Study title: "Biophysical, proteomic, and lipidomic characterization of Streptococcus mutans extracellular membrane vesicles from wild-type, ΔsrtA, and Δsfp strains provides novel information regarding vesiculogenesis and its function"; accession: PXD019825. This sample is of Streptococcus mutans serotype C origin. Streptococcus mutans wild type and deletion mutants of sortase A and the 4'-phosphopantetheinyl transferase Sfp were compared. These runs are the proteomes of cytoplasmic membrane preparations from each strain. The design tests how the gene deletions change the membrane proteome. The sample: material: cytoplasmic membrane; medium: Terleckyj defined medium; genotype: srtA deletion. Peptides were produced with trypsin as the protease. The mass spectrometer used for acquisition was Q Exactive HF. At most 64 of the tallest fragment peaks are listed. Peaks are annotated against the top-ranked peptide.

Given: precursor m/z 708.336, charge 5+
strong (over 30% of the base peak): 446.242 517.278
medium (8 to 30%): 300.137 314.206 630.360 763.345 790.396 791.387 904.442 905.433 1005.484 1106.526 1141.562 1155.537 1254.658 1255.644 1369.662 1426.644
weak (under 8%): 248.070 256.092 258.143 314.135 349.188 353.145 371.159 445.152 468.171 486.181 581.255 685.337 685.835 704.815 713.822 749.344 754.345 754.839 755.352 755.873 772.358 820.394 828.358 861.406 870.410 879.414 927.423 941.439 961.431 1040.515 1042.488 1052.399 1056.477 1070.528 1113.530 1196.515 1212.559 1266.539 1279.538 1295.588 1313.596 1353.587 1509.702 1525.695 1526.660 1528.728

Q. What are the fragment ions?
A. SC[Carbamidomethyl] internal = 248.070, ISG internal = 258.143, APM internal = 300.137, b3 = 314.206, y3 = 349.188, y4 = 446.242, y5 = 517.278, y6 = 630.360, b12++ = 685.337, b12++ M+1 = 685.835, b7 = 790.396, b16-H2O++ = 870.410, b16++ = 879.414, y8 = 904.442, y18++ = 941.439, y9 = 1005.484, b9 = 1042.488, y20++ = 1056.477, y10 = 1106.526, b10 = 1141.562, y11 = 1266.539, y12 = 1353.587, b12 = 1369.662

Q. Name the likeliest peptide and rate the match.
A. TIVFNTNHDVLDGTETVISGASC[Carbamidomethyl]TTNC[Carbamidomethyl]LAPMAK [firm, 99%]

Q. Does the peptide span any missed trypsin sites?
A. Zero.

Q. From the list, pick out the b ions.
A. b3, b7, b9, b10, b12 and b16.